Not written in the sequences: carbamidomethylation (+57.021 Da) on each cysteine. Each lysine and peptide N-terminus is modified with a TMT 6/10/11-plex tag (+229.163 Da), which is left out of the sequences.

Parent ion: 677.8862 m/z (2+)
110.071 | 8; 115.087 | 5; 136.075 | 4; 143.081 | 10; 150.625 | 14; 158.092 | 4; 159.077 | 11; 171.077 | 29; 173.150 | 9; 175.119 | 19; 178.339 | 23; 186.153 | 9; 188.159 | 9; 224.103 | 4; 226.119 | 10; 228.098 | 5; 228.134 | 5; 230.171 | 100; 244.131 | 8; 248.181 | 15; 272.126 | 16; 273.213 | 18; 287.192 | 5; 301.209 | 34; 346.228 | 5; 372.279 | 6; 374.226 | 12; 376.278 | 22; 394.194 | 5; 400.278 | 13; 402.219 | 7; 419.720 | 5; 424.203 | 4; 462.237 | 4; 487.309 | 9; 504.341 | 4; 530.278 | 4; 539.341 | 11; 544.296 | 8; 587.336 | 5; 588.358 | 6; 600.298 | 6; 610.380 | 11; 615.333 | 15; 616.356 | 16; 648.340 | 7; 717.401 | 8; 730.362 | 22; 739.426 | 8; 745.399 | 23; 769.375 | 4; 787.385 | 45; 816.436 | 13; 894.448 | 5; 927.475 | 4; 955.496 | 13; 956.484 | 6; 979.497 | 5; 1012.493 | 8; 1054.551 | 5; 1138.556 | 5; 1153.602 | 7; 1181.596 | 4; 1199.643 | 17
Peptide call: AVSEEAYK [0.99]
Mods: only the fixed ones
Matched intensity: 42%
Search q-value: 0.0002
Observed mass: 1353.758 Da
Fragment assignments: imm(Y) at 136.075, whole tag at 230.171, a1 at 273.213, b1 at 301.209, a2 at 372.279, y1 at 376.278, b2 at 400.278, b3 at 487.309, y2 at 539.341, a4 at 588.358, y3 at 610.380, b4 at 616.356, a5 at 717.401, y4 at 739.426, b5 at 745.399, b6 at 816.436, y6 at 955.496, b7 at 979.497

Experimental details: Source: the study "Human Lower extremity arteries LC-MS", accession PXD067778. The analysed material came from Homo sapiens. Sample conditions: material: lower extremity artery. Protease: trypsin. Tandem mass spectra were obtained on TripleTOF 5600 by means of HCD fragmentation.